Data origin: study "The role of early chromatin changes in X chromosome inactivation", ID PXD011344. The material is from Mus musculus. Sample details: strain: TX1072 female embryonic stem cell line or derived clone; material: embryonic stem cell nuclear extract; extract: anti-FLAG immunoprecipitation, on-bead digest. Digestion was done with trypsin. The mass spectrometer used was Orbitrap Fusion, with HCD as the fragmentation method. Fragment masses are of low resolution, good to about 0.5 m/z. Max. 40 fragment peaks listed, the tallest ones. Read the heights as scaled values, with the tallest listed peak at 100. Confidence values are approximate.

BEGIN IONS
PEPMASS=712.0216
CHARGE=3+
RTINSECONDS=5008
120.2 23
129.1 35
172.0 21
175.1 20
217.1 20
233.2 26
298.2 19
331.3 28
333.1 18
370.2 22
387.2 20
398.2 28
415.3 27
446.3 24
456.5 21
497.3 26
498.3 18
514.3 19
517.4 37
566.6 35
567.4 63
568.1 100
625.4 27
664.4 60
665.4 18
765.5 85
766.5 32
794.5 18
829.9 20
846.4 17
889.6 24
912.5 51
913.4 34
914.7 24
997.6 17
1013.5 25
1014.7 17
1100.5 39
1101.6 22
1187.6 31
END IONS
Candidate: NGSGVVFGQTSSTFTFADLAK 99%
Modified residues: none; Chemical formula: C95H144N24O32; Intensity explained: 61%; Bonds covered: 13 of 20; Protein match: E3 SUMO-protein ligase RanBP2 (Ranbp2, Q9ERU9); Position in protein: 1769-1789; Observed mass: 2133.043 Da; Residues the ladder does not order: N1-G2, S3-V5, F7-Q9, L19-K21
Fragment annotation: 120.2 = immonium F, 129.1 = y1-H2O, 172.0 = b2, 298.2 = b4-H2O, 331.3 = y3, 387.2 = a5, 398.2 = b5-NH3, 415.3 = b5, 446.3 = y4, 497.3 = b6-NH3, 514.3 = b6, 517.4 = y5, 664.4 = y6, 665.4 = y6 isotope, 765.5 = y7, 766.5 = y7 isotope, 846.4 = b9, 912.5 = y8, 913.4 = y8 isotope, 1013.5 = y9, 1014.7 = y9 isotope, 1100.5 = y10, 1101.6 = y10 isotope, 1187.6 = y11